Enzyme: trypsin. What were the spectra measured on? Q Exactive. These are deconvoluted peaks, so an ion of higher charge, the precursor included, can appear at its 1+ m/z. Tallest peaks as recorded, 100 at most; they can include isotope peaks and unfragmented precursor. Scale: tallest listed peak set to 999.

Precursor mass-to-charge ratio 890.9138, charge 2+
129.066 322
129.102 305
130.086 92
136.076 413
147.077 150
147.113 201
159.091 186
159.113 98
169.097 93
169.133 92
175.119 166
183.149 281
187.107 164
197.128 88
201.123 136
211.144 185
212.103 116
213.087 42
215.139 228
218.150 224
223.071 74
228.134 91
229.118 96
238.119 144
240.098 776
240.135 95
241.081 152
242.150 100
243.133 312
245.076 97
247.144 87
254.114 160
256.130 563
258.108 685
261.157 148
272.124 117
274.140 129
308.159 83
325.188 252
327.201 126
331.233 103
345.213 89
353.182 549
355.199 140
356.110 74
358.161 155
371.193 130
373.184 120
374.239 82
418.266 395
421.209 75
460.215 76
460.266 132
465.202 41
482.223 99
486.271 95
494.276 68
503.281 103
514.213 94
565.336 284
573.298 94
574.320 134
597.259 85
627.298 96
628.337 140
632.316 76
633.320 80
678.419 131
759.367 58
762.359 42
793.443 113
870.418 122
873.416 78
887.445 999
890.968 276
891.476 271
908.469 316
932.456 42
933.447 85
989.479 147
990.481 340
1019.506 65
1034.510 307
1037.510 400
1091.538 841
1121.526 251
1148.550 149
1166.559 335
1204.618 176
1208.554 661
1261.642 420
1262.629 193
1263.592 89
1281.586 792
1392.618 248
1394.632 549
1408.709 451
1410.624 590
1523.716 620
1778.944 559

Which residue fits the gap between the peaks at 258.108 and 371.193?
The gap equals 113.085 and corresponds to leucine or isoleucine (L/I), which has a residue mass of 113.084.

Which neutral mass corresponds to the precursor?
With 1.00728 as the proton mass, (m/z − 1.00728) × 2 = 1779.813 Da.

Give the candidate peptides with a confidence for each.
{"EQLEDEEDDLFSLAK": 0.99}

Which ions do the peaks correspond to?
* 129.102 = y1-H2O
* 130.086 = y1-NH3
* 147.113 = y1
* 201.123 = y2-NH3
* 218.150 = y2
* 240.098 = b2-H2O
* 241.081 = b2-NH3
* 258.108 = b2
* 331.233 = y3
* 353.182 = b3-H2O
* 358.161 = int LED
* 371.193 = b3
* 418.266 = y4
* 482.223 = b4-H2O
* 565.336 = y5
* 678.419 = y6
* 762.359 = y13++
* 793.443 = y7
* 908.469 = y8
* 1019.506 = y9-H2O
* 1037.510 = y9
* 1148.550 = y10-H2O
* 1166.559 = y10
* 1281.586 = y11
* 1392.618 = y12-H2O
* 1410.624 = y12
* 1523.716 = y13

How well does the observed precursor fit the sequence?
The expected m/z is 890.9098, making the error +4.5 ppm.

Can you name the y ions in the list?
y1, y2, y3, y4, y5, y6, y7, y8, y9, y10, y11, y12 and y13.

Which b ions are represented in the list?
b2 and b3.

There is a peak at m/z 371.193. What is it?
The ion b3 accounts for m/z 371.193: the first 3 residues (EQL), charge 1+.